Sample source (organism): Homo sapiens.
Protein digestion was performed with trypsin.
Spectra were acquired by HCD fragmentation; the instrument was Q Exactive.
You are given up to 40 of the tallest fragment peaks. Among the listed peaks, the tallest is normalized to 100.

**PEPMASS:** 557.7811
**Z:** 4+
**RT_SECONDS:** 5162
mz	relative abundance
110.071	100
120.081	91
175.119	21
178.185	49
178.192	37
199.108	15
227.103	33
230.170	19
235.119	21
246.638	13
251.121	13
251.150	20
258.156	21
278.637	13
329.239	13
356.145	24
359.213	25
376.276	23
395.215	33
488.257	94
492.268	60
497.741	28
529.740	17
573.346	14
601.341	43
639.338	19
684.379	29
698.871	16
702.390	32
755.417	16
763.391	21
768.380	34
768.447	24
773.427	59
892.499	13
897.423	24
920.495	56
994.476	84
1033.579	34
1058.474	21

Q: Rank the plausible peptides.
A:
#1 (+229.16)-EELTAFLHPEEFPHM(+15.99)R	99%

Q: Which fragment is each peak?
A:
* 175.119 = y1
* 278.637 = y4^2
* 235.119 = y5^3
* 1058.474 = y8
* 529.740 = y8^2
* 359.213 = b1
* 488.257 = b2
* 601.341 = b3
* 702.390 = b4
* 773.427 = b5
* 920.495 = b6
* 1033.579 = b7
* 698.871 = b10^2
* 763.391 = b11^2
* 258.156 = y2-64
* 395.215 = y3-64
* 492.268 = y4-64
* 246.638 = y4-64^2
* 639.338 = y5-64
* 768.380 = y6-64
* 897.423 = y7-64
* 994.476 = y8-64
* 497.741 = y8-64^2
* 684.379 = b4-18
* 755.417 = b5-18
* 573.346 = a3
* 892.499 = a6
* 199.108 = internal-PE-28
* 227.103 = internal-PE
* 251.150 = internal-LH
* 356.145 = internal-PEE
* 110.071 = immonium H
* 120.081 = immonium F
* 230.170 = intact tag

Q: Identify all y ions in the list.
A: y1, y4, y5 and y8.

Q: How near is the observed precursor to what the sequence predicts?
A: m/z calculated: 557.7806. Resulting error: +0.8 ppm.